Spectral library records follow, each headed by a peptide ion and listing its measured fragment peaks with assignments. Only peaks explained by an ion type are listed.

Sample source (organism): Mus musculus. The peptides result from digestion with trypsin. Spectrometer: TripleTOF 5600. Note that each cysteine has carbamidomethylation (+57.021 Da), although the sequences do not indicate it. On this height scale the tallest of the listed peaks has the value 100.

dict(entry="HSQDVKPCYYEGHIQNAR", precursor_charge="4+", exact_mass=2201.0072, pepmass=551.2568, mz_array=[110.074,136.078,167.091,175.119,195.089,225.099,258.091,331.124,335.142,343.170,360.200,398.215,450.173,468.182,488.261,549.243,567.250,601.330,705.802,738.400,770.276,795.419,1069.504,1087.545,1250.564,1278.544,1410.610,1464.625,1507.688], intensity_array=[100,41,20,16,16,53,70,37,18,20,17,24,33,49,66,30,20,71,14,20,13,54,12,35,12,17,17,19,80], annotation=["imm. H","imm. Y","int(GH-CO)","y(1)","int(GH)","b(2)","int(PC)","int(SQD)","b(3)-H2O","y(3)-NH3","y(3)","y(7)^2","b(4)-H2O","b(4)","y(4)","b(5)-H2O","b(5)","y(5)","y(11)^2","y(6)","int(PCYYEG)","y(7)","y(9)-H2O","y(9)","a(10)","b(10)","y(11)","b(12)","y(12)"])
Est. probability: 0.99

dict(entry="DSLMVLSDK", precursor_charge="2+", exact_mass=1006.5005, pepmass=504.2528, mz_array=[129.103,203.068,298.139,316.156,349.172,431.236,447.193,462.254,561.329,692.369,1007.510], intensity_array=[31,26,48,31,57,15,32,77,77,100,67], annotation=["y(1)-H2O","b(2)","b(3)-H2O","b(3)","y(3)","int(SLMV)","b(4)","y(4)","y(5)","y(6)","parent"])
Est. probability: 0.99

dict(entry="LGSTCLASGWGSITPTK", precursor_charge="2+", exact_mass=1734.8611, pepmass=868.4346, mz_array=[345.212,446.254,519.223,685.387,689.333,703.397,859.922,889.476,946.517,1015.461,1033.489,1033.549,1104.559,1217.644,1272.599,1290.619,1373.647,1478.747], intensity_array=[90,26,14,19,13,82,12,26,60,18,35,52,100,64,17,44,22,17], annotation=["y(3)","y(4)","b(5)","y(7)-H2O","y(13)^2","y(7)","parent-NH3^2","y(8)","y(9)","b(10)-H2O","b(10)","y(10)","y(11)","y(12)","b(13)-H2O","b(13)","b(14)-H2O","y(14)"])
Est. probability: 0.99

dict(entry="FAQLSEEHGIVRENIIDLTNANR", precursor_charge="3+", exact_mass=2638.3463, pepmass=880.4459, mz_array=[347.176,460.259,676.334,688.386,805.890,807.752,831.432,849.461,916.473,917.981,942.415,976.496,982.526,983.020,1047.042,1082.046,1090.568,1147.106,1193.608,1202.631,1211.137,1211.589,1211.633,1723.861], intensity_array=[75,20,12,100,17,13,17,53,44,96,25,31,14,27,39,14,72,53,14,14,12,24,19,33], annotation=["b(3)","b(4)","b(6)","y(6)","b(14)^2","y(21)^3","y(22)^3","y(15)^2","y(8)","y(16)^2","b(8)","b(17)^2","y(17)^2","y(17)^2+i","y(18)^2","y(19)-NH3^2","y(19)^2","y(20)^2","b(11)-H2O","y(21)-NH3^2","y(21)^2","b(11)","y(21)^2+i","b(15)"])
Est. probability: 0.99